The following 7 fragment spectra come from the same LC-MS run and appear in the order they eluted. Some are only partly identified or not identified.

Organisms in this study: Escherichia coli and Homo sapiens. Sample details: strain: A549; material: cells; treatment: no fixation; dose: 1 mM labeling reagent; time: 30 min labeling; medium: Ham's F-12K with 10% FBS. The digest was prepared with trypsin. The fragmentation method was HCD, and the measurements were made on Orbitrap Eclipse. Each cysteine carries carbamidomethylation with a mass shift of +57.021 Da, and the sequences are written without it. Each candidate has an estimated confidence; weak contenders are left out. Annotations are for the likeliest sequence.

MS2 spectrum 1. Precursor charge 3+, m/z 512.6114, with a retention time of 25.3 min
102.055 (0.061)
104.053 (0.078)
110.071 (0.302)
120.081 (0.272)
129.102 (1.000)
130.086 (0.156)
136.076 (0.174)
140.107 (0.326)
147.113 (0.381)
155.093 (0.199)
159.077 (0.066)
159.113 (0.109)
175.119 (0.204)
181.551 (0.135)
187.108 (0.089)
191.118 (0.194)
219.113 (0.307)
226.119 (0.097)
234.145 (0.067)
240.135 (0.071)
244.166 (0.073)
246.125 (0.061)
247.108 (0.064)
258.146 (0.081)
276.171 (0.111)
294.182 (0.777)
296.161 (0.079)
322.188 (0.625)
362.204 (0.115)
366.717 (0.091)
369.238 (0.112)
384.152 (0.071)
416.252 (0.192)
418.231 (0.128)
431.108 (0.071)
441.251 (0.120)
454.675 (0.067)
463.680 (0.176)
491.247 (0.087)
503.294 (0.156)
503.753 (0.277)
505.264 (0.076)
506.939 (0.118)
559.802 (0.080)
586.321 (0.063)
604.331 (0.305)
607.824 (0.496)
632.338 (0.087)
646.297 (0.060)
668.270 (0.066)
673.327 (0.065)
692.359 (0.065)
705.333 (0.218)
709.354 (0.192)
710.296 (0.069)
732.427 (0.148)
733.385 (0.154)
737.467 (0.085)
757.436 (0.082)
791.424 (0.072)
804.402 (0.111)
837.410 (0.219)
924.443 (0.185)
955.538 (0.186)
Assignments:
129.102 → y1-18
322.188 → b2
607.824 → y12^2
147.113 → y1
604.331 → y5
110.071 → imm. H
705.333 → b7
416.252 → y7^2
130.086 → y1-17
732.427 → y6
506.939 → p-17^3
362.204 → y3
804.402 → b8
366.717 → y6^2
491.247 → y4
258.146 → y2-17
384.152 → internal PGGGD
586.321 → y5-18
102.055 → imm. E
246.125 → y4^2
Putative IDs:
1. HK[Propionyl]PGGGDVKIESQK, 0.90

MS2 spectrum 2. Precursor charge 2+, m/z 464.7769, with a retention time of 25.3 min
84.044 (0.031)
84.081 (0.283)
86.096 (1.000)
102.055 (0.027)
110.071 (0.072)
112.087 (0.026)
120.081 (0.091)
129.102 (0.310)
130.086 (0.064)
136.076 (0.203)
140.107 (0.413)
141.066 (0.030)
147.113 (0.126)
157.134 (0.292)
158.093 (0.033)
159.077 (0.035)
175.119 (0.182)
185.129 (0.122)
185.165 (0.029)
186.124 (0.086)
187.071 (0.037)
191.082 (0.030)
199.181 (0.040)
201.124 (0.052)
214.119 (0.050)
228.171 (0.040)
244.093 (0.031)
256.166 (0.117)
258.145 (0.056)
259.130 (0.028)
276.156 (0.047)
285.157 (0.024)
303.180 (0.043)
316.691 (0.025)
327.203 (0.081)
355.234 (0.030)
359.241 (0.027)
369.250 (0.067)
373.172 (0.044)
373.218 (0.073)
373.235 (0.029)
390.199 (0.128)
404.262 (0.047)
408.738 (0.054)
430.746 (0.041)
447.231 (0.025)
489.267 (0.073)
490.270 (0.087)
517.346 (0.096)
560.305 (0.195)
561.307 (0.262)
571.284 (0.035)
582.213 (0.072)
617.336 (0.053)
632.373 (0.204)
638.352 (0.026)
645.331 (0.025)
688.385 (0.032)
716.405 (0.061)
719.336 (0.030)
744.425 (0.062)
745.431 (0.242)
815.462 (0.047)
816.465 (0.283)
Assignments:
86.096 → imm. L/I
129.102 → y1-18
157.134 → a2
84.081 → imm. K-17
560.305 → y5
390.199 → y3
147.113 → y1
185.129 → b2
327.203 → b6^2
489.267 → y4
369.250 → b3
130.086 → y1-17
744.425 → y6
258.145 → y2-18
276.156 → y2
815.462 → y7
373.172 → y3-17
84.044 → imm. E-18
355.234 → internal K[Propionyl]AV
259.130 → y2-17
102.055 → imm. E
285.157 → internal AVN
Putative IDs:
1. IAK[Propionyl]AVNEK, 0.90

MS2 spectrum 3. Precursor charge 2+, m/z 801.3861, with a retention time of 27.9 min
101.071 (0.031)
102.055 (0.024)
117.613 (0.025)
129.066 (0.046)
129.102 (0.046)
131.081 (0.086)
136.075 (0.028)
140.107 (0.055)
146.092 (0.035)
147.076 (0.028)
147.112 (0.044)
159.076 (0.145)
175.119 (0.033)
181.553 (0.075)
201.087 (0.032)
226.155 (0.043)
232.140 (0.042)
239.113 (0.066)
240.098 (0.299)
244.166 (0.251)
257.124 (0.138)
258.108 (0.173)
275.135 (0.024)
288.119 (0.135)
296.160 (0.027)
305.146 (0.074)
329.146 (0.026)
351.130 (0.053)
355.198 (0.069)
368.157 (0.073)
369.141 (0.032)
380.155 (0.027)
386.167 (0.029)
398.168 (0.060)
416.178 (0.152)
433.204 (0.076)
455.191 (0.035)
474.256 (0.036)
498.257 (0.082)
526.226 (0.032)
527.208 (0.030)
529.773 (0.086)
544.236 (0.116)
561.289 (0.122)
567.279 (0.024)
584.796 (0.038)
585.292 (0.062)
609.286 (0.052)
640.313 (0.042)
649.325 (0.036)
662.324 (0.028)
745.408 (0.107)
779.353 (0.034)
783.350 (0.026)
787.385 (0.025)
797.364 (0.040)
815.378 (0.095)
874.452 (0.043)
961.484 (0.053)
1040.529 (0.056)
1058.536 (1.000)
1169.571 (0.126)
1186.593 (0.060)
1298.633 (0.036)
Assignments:
1058.536 → y9
240.098 → internal EQ-18
244.166 → y2
258.108 → internal EQ
416.178 → b4
159.076 → b2
257.124 → internal QQ
288.119 → b3
1169.571 → y10-17
561.289 → y5
544.236 → b5
745.408 → y6
131.081 → a2
529.773 → y9^2
498.257 → internal PSEK[Propionyl]
368.157 → internal EQQ-18
355.198 → y3-18
585.292 → y10-17^2
1186.593 → y10
398.168 → b4-18
1040.529 → y9-18
961.484 → y8
129.102 → y1-18
147.112 → y1
874.452 → y7
226.155 → y2-18
584.796 → y10-18^2
474.256 → y4
201.087 → internal AE
526.226 → b5-18
101.071 → imm. Q
527.208 → b5-17
386.167 → internal EQQ
329.146 → internal AEQ
102.055 → imm. E
Putative IDs:
1. SAEQQPSEK[Propionyl]STEPK, 0.90

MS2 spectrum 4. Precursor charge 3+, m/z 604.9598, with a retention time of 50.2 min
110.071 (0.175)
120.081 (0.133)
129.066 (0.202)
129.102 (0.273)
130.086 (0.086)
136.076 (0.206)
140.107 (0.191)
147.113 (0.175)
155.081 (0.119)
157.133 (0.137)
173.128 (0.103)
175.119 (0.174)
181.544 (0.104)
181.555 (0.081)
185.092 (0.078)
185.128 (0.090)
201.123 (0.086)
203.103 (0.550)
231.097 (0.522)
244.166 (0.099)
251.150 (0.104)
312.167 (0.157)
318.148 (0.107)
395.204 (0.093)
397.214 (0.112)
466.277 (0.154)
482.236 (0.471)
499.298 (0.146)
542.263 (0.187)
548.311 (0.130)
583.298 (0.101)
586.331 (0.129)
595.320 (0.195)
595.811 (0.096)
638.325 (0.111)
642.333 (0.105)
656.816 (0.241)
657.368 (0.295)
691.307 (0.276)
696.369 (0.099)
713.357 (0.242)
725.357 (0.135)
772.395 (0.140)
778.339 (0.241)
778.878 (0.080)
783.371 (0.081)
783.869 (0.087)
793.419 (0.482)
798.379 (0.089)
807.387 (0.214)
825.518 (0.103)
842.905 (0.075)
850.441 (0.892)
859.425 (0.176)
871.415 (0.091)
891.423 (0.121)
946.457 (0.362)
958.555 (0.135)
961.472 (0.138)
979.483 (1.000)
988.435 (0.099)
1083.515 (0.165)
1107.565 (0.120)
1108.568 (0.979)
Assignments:
946.457 → y9
657.368 → y6
713.357 → y13^2
656.816 → y12^2
807.387 → y15^2
129.066 → b2
542.263 → y10^2
859.425 → y8
110.071 → imm. H
175.119 → y1
1083.515 → y10
499.298 → y4
772.395 → y7
586.331 → y5
871.415 → y17^2
798.379 → y15-18^2
778.878 → y14^2
842.905 → y16^2
Putative IDs:
1. AGAGMITQHSSN[Deamidated]ASPINR, 0.99

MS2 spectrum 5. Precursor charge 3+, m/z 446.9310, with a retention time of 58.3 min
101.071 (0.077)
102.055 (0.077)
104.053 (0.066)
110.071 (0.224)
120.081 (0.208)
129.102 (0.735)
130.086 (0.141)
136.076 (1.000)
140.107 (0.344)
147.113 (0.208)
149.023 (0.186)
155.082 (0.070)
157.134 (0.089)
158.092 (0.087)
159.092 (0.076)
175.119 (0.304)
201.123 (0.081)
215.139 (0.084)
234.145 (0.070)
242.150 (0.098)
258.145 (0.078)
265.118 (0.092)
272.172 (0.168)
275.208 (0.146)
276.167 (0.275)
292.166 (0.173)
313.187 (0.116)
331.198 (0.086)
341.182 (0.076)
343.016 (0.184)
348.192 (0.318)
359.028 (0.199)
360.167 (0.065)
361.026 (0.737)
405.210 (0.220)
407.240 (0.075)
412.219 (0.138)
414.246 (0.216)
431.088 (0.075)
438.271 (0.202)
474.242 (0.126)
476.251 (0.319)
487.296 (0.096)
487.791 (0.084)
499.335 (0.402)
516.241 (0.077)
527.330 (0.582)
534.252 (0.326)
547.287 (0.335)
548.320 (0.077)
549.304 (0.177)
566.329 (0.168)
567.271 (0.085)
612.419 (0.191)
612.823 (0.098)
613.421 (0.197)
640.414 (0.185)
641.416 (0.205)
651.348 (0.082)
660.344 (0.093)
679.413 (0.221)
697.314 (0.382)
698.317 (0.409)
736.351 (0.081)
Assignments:
136.076 → imm. Y
129.102 → y1-18
547.287 → b4
476.251 → b3
348.192 → b2
679.413 → y5
147.113 → y1
438.271 → y3
549.304 → y4-17
566.329 → y4
275.208 → y2
130.086 → y1-17
313.187 → internal QAL
487.791 → y8-17^2
101.071 → imm. Q
548.320 → y4-18
Putative IDs:
1. YK[Propionyl]QALLQYKK, 0.85

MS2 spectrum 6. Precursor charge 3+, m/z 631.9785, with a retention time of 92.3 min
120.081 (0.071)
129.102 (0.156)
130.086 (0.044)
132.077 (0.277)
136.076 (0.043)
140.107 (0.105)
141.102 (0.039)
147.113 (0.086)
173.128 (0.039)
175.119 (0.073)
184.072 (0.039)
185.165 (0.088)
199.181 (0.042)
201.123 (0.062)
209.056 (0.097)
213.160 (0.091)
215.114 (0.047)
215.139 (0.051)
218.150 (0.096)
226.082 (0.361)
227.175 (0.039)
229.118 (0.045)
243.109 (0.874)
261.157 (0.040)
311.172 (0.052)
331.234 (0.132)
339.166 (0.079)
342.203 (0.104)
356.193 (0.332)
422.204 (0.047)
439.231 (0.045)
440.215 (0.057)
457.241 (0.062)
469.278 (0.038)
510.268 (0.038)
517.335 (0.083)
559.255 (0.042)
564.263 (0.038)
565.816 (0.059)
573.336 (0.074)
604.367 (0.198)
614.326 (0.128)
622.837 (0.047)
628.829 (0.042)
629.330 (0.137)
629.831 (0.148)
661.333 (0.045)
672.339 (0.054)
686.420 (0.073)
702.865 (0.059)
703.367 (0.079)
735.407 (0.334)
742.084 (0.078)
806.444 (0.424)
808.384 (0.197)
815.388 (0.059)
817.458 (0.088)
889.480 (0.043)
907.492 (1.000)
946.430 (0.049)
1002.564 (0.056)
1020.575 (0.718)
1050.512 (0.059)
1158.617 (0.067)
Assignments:
129.102 → y1-18
817.458 → y6
147.113 → y1
573.336 → y4
686.420 → y5
815.388 → b7
946.430 → b8
130.086 → y1-17
Putative IDs:
1. NKEQLSDMMMINK[Propionyl]QK, 0.40

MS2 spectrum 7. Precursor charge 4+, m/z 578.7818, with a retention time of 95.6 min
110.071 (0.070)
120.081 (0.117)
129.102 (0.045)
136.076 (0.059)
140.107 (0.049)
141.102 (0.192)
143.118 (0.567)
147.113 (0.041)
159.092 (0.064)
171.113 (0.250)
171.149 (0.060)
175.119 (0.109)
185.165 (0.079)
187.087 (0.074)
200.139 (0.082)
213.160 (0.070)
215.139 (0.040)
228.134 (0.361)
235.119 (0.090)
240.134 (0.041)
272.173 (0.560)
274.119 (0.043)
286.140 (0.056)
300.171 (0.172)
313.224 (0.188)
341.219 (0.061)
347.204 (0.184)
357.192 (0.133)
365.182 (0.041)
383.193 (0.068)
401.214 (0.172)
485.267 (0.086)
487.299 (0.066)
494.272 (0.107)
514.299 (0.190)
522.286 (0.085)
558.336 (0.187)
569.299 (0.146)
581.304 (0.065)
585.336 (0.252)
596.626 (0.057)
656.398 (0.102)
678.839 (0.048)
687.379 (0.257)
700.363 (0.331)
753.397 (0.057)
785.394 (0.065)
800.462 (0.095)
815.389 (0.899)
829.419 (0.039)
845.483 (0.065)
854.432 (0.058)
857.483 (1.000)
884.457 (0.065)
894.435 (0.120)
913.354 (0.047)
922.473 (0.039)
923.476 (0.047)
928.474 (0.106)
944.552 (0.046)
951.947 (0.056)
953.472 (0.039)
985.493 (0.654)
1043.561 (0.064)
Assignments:
347.204 → y3
120.081 → imm. F
175.119 → y1
494.272 → y4
235.119 → b2
110.071 → imm. H
581.304 → y5
678.839 → b12-18^2
Putative IDs:
1. HPGSFDVVHVK[Propionyl]DAN[Deamidated]GNSFATR, 0.20
2. HPGSFDVVHVK[Propionyl]DANGN[Deamidated]SFATR, 0.05